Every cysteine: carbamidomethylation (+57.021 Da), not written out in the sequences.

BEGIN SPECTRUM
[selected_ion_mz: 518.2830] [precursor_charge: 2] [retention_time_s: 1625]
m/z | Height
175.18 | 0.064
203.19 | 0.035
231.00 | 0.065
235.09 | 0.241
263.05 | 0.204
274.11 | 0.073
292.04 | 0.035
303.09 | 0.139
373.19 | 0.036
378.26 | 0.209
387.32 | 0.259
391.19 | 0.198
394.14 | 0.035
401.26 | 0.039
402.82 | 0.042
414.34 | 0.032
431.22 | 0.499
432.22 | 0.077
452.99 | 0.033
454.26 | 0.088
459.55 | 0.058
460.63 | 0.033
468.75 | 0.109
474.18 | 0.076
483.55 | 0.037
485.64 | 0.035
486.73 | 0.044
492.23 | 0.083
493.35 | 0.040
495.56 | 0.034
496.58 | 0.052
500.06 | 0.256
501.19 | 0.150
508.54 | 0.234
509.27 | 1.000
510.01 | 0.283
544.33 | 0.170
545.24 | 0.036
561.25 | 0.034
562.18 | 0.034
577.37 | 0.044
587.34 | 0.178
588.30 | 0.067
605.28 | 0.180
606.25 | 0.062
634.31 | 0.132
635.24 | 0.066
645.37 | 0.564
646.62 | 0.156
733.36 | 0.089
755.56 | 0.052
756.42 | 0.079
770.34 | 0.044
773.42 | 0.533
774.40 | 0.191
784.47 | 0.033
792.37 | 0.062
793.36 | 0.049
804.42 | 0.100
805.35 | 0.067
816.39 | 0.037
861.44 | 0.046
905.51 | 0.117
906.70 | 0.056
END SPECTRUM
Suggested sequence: VYQTIQQR
Confidence: 99%
Modified residues: none | Monoisotopic mass: 1034.5509 Da | Error: +0.5 ppm | Bond coverage: 7 of 7 | Protein match: ATP synthase gamma chain (atpG, A0A7W0BZI4) | Position in protein: 99-106 | Observed mass: 1034.551 Da | Peptide ends: one end was not made by the enzyme | Residues whose order the peaks leave open: none
What each peak is:
175.18	y1
235.09	a2
263.05	b2
303.09	y2
373.19	b3-H2O
378.26	y6-H2O++
387.32	y6++
391.19	b3
431.22	y3
432.22	y3 M+1
468.75	y7++
474.18	b4-H2O
492.23	b4
509.27	p-H2O++
544.33	y4
545.24	y4 M+1
587.34	b5-H2O
605.28	b5
606.25	b5 M+1
645.37	y5
733.36	b6
756.42	y6-NH3
773.42	y6
774.40	y6 M+1
861.44	b7

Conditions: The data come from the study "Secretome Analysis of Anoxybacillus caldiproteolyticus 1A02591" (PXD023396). Sampled organism(s): Thermaerobacillus caldiproteolyticus. Recorded for this sample: strain: 1A02591; material: culture supernatant (secretome); medium: casein medium (0.3% casein, 0.2% yeast extract, artificial seawater, pH 7.5); time: 12 h growth at 55°C; extract: TCA/acetone precipitated proteins, trypsin digest; genome: JAEILW000000000. The proteins had been digested by trypsin. Instrument and fragmentation method: LTQ Orbitrap Elite, CID. Fragments were measured at unit resolution, so match them within 0.5 m/z.